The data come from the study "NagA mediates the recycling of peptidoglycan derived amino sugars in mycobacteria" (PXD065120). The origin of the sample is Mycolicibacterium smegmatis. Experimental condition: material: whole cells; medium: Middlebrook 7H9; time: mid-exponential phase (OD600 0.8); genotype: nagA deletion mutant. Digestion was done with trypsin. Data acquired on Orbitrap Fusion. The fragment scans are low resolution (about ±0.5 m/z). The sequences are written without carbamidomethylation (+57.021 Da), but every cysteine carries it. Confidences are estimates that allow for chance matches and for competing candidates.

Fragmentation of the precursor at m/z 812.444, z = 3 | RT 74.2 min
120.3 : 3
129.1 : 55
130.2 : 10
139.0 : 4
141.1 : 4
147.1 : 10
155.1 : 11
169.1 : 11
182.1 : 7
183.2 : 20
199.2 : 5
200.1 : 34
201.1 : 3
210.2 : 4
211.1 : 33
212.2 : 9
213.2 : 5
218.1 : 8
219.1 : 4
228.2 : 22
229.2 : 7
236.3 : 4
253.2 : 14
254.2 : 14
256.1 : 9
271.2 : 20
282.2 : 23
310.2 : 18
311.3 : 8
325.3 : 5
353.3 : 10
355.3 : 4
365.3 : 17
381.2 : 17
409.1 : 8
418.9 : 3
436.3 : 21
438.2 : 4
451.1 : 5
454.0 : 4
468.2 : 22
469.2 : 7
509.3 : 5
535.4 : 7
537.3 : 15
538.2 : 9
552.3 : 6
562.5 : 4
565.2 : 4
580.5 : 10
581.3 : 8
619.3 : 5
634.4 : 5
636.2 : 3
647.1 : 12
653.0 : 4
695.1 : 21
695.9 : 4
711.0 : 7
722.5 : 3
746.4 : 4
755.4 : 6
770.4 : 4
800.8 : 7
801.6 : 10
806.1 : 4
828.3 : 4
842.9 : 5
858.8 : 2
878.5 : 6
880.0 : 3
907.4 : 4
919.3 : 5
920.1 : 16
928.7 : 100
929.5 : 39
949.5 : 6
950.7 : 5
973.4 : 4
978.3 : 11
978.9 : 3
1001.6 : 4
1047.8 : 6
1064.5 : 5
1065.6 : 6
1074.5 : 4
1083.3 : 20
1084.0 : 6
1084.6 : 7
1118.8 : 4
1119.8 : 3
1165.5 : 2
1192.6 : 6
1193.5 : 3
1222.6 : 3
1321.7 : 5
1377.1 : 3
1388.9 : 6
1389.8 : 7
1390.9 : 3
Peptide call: AKAPLVPGTPDPVKDADEVVAFAK (almost certain)
Theoretical neutral mass: 2434.3108 Da
Intensity explained: 42%
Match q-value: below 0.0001
Protein: Biotin-dependent acyl-coenzyme A carboxylase alpha3 subunit (accA3, I7G6G9)
Position in protein: 133-156
Order taken from the database: A1-K2, P4-L5, G8-D11, P12-V13, D17-E18
What each peak is:
ion	m/z
y_1	147.1
y_2	218.1
y_3	365.3
y_4	436.3
y_5	535.4
y_6	634.4
y_8	878.5
y_9	949.5
y_10	1064.5
y_11	1192.6
y_13	1388.9
y_13 2+	695.1
y_17 2+	880.0
y_18 2+	928.7
y_19 2+	978.3
y_21 2+	1083.3
b_2	200.1
b_3	271.2
b_6	580.5
y_1-H2O	129.1
b_2-H2O	182.1
b_3-H2O	253.2
y_3 2+ or b_2-NH3	183.2
y_9 13C	950.7
y_11 13C	1193.5